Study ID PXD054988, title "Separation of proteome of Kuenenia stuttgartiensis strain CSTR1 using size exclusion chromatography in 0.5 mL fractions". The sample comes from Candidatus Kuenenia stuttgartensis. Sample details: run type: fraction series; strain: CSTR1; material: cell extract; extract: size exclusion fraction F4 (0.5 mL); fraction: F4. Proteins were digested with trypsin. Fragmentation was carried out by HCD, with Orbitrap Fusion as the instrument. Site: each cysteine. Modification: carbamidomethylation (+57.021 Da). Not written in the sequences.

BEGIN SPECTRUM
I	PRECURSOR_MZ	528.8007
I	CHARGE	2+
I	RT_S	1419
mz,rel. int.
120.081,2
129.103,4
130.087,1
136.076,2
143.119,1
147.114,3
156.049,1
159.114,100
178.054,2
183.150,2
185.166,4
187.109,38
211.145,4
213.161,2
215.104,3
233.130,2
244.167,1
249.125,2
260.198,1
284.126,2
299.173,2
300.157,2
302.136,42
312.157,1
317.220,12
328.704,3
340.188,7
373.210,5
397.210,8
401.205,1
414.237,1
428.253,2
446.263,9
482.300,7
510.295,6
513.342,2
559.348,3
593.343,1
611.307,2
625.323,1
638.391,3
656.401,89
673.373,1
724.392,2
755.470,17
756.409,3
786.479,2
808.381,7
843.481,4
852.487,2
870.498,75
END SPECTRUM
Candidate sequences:
  SVDVPLEGLK (very high, 99%)
Bonds covered: 8 of 9
Order not shown by the fragments: S1-V2
Annotation: 129.103 is y1-H2O | 130.087 is y1-NH3 | 147.114 is y1 | 159.114 is a2 | 183.150 is internal-PL-CO | 187.109 is b2 | 211.145 is internal-PL | 215.104 is internal-VD | 260.198 is y2 | 284.126 is b3-H2O | 300.157 is internal-LEG | 302.136 is b3 | 312.157 is internal-DVP | 317.220 is y3 | 328.704 is y6++ | 340.188 is internal-PLE | 373.210 is a4 | 397.210 is internal-PLEG | 401.205 is b4 | 428.253 is y4-H2O | 446.263 is y4 | 510.295 is internal-PLEGL | 559.348 is y5 | 638.391 is y6-H2O | 656.401 is y6 | 755.470 is y7 | 852.487 is y8-H2O | 870.498 is y8